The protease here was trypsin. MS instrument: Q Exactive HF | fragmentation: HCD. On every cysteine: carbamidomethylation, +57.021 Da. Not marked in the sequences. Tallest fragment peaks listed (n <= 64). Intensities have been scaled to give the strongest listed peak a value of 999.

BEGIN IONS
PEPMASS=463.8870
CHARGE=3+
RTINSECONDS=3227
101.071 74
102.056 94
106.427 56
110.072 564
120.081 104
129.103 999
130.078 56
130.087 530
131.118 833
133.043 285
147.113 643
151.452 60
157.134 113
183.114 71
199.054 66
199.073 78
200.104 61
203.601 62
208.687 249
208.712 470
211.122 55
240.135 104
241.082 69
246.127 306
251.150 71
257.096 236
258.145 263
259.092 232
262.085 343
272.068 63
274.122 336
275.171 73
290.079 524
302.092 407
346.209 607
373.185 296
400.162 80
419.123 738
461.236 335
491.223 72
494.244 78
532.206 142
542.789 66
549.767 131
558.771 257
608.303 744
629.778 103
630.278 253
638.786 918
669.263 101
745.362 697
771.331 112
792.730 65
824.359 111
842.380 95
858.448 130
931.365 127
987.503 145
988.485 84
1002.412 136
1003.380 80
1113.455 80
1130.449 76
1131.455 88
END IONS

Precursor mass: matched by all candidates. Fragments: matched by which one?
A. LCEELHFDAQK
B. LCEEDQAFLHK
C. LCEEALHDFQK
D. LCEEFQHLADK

Answer: A

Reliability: almost certain
Annotation:
Q immonium	101.071
E immonium	102.056
H immonium	110.072
F immonium	120.081
y1-H2O	129.103
y1-NH3	130.087
C(cam) immonium	133.043
y1	147.113
int(AQ)	200.104
int(EE-H2O)	241.082
a2	246.127
int(LH)	251.150
y2-NH3	258.145
int(EE)	259.092
int(CE-CO)	262.085
int(CE-H2O)	272.068
b2	274.122
y2	275.171
int(CE)	290.079
y3	346.209
y6^2	373.185
int(HFD)	400.162
int(CEE)	419.123
y4	461.236
y8^2	494.244
b4	532.206
y9-H2O^2	549.767
y9^2	558.771
y5	608.303
y10-H2O^2	629.778
y10-NH3^2	630.278
y10^2	638.786
y6	745.362
y7	858.448